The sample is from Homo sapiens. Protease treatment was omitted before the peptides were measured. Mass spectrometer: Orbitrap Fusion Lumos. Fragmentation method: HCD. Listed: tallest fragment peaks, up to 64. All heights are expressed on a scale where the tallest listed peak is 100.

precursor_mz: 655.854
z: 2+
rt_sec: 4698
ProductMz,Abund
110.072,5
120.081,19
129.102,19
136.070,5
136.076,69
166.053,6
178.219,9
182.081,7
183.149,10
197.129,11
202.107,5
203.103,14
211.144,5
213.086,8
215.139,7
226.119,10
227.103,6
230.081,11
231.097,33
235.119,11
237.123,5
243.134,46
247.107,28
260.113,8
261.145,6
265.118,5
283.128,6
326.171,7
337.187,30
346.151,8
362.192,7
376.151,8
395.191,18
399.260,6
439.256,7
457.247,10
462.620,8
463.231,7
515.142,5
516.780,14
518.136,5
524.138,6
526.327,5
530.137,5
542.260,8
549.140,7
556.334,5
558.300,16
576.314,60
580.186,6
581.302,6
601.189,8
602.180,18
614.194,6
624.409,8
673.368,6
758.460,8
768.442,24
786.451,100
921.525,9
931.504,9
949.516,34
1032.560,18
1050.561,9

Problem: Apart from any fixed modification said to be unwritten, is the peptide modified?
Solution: No modification to report.

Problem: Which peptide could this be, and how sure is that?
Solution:
1) HPEVLPIYTEL | 0.99

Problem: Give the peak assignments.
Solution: y2 261.145 | y3 362.192 | b2 235.119 | b4 463.231 | b5 576.314 | b6 673.368 | b6(2+) 337.187 | b7 786.451 | b8 949.516 | b9 1050.561 | y2-H2O 243.134 | b3-H2O 346.151 | b5-H2O 558.300 | b7-H2O 768.442 | b8-H2O 931.504 | b9-H2O 1032.560 | b9-H2O(2+) 516.780 | b10-H2O(2+) 581.302 | a7 758.460 | a8 921.525 | internal LP-CO 183.149 | internal TE-CO 203.103 | internal LP 211.144 | internal TE-H2O 213.086 | internal PE 227.103 | internal TE 231.097 | internal YT-CO 237.123 | internal YT-H2O 247.107 | internal YT 265.118 | internal PEV 326.171 | internal PEVL 439.256 | immonium H 110.072 | immonium Y 136.076

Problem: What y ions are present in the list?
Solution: y2 and y3.

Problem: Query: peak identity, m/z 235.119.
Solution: Identity of m/z 235.119: b2 - the first 2 residues (HP), charge 1+.